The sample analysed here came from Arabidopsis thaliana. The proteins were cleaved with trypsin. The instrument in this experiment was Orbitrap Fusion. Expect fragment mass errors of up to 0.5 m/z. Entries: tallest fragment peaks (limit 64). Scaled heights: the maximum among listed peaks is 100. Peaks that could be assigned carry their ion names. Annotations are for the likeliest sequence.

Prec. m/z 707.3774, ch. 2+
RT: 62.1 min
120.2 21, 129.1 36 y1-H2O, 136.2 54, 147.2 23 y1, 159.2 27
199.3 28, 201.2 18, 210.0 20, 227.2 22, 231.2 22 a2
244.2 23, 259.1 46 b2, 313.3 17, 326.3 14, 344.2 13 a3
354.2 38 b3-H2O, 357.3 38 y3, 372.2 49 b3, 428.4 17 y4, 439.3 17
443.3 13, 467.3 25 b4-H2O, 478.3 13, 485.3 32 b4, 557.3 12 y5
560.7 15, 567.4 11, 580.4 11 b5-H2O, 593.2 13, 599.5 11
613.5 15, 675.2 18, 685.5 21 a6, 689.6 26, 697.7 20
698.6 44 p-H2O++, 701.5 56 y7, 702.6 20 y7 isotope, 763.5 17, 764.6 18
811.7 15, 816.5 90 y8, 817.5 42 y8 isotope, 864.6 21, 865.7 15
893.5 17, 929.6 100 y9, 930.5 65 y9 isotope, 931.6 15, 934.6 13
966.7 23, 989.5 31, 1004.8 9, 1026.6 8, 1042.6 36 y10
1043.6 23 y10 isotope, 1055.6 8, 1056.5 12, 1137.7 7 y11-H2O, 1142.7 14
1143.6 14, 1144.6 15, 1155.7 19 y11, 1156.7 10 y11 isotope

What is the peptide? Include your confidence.
1. EELLLDGSEAPIK	99%

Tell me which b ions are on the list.
b2, b3 and b4.